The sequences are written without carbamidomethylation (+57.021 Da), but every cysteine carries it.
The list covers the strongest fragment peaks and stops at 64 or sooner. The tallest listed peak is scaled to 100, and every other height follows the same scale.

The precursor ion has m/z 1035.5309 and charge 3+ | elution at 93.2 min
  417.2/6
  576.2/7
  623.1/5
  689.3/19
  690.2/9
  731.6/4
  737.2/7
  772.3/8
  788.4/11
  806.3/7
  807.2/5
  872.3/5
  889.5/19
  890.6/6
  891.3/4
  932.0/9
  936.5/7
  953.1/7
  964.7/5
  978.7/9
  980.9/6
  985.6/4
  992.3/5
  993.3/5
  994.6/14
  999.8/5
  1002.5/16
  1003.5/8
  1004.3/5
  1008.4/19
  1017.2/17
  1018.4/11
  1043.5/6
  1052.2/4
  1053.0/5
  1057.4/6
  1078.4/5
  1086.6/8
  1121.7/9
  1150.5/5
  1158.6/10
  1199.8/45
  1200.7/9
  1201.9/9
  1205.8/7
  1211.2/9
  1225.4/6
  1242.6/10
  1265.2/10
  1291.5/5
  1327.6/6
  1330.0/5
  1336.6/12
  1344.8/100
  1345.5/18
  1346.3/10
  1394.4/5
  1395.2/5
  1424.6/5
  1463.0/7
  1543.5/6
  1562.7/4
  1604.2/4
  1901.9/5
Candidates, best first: {"AFVVPGLTDADGVGYVAQGEGVLTVIENGEK": 0.99}
Elemental formula: C138H218N34O47
Precursor mass error: -0.2 ppm
Share of listed intensity explained: 51%
Bond coverage: 11 of 30
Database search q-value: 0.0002
Neutral mass: 3103.571 Da
Order taken from the database: A1-V3, P5-L7, T8-D11, G12-V13, G14-E20, G21-V22, E27-K31
Annotation:
417.2,b(4)
576.2,y(5)
689.3,y(6)
690.2,y(6) 13C
788.4,y(7)
889.5,y(8)
890.6,y(8) 13C
932.0,y(18)(2+)
985.6,y(9)-17
1002.5,y(9)
1003.5,y(9) 13C
1052.2,b(22)(2+)
1086.6,b(11)
1158.6,y(11)
1199.8,b(25)-18(2+)
1211.2,y(24)(2+)
1242.6,b(13)
1265.2,b(26)(2+)
1327.6,y(13)-17
1344.8,y(27)(2+)
1394.4,y(28)(2+)

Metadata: Proteolysis was carried out with trypsin. Fragmentation | CID. Low-resolution MS/MS; allow 0.5 m/z on fragment masses.